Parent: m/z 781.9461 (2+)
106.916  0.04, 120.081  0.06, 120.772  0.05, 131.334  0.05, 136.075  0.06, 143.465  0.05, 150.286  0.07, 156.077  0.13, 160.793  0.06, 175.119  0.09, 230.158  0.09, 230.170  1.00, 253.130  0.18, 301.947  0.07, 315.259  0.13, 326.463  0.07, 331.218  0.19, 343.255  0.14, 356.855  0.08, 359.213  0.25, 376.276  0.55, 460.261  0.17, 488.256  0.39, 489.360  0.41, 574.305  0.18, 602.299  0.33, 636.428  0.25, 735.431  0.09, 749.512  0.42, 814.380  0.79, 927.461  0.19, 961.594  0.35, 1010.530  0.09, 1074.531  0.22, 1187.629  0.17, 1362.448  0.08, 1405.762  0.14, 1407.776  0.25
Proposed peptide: [TMT6plex]-EENPDLFLK[TMT6plex]
Reliability: firm, 99%
Chemical formula: C66[13C]8H117N13[15N]2O21
Calculated mass: 1561.8758 Da
Mass error: +1.2 ppm
Share of listed intensity explained: 72%
Bond coverage: 7 of 8
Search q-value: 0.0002
Source protein: Nesprin-2 (SYNE2, A0A8C0PFU1)
Position in protein: 5516-5524
Organism: Canis lupus
Stretches of unproven order: P4-D5
Peaks accounted for:
  376.276 y_1
  489.360 y_2
  636.428 y_3
  749.512 y_4
  961.594 y_6
  359.213 b_1
  488.256 b_2
  602.299 b_3
  814.380 b_5
  927.461 b_6
  1074.531 b_7
  331.218 a_1
  460.261 a_2
  574.305 a_3
  120.081 F immonium
  230.170 intact tag

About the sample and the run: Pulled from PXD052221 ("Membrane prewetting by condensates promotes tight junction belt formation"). Sample organism: Canis lupus familiaris. Sample conditions: strain: MDCK-II. Enzyme used for proteolysis: trypsin. Instrument for these spectra: Orbitrap Fusion Lumos.